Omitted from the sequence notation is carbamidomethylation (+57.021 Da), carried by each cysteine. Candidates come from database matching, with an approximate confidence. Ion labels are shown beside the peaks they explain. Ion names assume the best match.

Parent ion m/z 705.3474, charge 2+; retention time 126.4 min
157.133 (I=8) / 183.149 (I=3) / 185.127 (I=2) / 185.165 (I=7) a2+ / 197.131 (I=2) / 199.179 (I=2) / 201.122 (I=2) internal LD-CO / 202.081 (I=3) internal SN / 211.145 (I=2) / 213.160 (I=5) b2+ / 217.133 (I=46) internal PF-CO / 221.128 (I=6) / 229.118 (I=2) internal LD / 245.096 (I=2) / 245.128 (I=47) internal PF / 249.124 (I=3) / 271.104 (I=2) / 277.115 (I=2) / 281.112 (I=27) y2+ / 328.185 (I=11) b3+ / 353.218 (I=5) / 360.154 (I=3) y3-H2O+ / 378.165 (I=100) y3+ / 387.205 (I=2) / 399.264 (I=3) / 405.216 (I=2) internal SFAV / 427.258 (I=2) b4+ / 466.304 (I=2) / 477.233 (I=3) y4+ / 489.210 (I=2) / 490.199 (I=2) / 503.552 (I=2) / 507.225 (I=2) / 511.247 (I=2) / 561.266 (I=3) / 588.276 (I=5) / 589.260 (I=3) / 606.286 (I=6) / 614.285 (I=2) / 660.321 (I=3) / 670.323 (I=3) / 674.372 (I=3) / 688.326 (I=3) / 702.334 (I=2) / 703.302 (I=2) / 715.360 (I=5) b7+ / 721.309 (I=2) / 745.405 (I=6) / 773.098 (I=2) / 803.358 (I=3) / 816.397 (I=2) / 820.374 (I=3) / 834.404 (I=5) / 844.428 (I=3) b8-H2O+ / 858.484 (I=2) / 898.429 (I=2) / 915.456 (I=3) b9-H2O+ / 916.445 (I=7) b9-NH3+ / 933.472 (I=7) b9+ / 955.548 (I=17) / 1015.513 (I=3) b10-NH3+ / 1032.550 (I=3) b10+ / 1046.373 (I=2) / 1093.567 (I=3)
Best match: VLDVSNSFAVPFD
Conf.: secure, 99%
Competing matches: none in contention
Modifications: none | Precursor mass error: -5.1 ppm | Explained intensity: 68% | Cleavages seen: 7 of 12 | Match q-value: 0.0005 | Neutral mass: 1408.680 Da | Specificity: one end was not made by the enzyme | Order not fixed by the main ion series: V1-L2, S5-S7, F8-A9, F12-D13

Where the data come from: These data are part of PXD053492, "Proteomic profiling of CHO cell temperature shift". Species of origin: Cricetulus griseus. Sample conditions: strain: CHO-K1 (monoclonal antibody producing); material: cells; medium: SFM-II; treatment: temperature shift to 31 °C. Enzymatic digestion was performed using trypsin. The instrument in this experiment was Orbitrap Eclipse; ions were fragmented by HCD.